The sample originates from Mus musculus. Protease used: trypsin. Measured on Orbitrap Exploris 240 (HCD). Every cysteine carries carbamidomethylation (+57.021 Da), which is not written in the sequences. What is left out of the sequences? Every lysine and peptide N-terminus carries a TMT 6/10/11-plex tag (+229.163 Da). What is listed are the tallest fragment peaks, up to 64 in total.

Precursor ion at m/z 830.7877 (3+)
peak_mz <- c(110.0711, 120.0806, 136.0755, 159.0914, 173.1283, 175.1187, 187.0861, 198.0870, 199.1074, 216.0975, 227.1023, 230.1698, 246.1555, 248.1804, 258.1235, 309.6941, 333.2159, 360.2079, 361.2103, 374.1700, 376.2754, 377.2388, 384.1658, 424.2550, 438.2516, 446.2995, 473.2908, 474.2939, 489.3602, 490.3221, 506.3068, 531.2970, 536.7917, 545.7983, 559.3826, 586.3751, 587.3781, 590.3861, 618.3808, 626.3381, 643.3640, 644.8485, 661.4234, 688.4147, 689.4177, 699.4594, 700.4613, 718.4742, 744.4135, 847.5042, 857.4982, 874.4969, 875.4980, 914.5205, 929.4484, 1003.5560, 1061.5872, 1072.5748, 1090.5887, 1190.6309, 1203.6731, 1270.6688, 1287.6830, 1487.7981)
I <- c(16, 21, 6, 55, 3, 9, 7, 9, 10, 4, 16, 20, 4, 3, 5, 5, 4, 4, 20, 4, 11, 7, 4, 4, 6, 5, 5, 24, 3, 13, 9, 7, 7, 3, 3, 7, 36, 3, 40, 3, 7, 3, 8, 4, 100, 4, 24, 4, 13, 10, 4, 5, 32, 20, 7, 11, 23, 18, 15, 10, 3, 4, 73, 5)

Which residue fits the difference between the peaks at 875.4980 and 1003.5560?
The step is 128.0580; glutamine (Q) has residue mass 128.0586 and matches it.

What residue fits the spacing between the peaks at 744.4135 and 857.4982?
Observed difference: 113.0847. Matching residue: leucine or isoleucine (L/I). Residue mass: 113.0841.

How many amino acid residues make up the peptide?
Residues: 19.

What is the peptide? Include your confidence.
FIQAWQSLPEFGITHFIAR, 0.99

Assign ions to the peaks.
mz,ion
110.0711,imm. H
120.0806,imm. F
159.0914,imm. W
175.1187,y(1)
198.0870,int QS-H2O
199.1074,int PE-CO
216.0975,int QS
227.1023,int PE
230.1698,whole tag
246.1555,y(2)
258.1235,int AW
374.1700,int PEF
377.2388,b(1)
490.3221,b(2)
506.3068,y(4)
531.2970,y(9)^2
590.3861,a(3)
618.3808,b(3)
626.3381,y(5)-NH3
643.3640,y(5)
661.4234,a(4)
689.4177,b(4)
744.4135,y(6)
847.5042,a(5)
857.4982,y(7)
875.4980,b(5)
914.5205,y(8)
1003.5560,b(6)
1061.5872,y(9)
1072.5748,b(7)-H2O
1090.5887,b(7)
1190.6309,y(10)
1203.6731,b(8)
1287.6830,y(11)
1487.7981,y(13)

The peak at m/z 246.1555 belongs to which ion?
m/z 246.1555, ion y(2), the last 2 residues (AR), charge 1+.

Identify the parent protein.
Fermitin family homolog 2 (Fermt2, Q8CIB5), residues 558 to 576.

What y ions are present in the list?
y1, y2, y4, y5, y6, y7, y8, y9, y10, y11 and y13.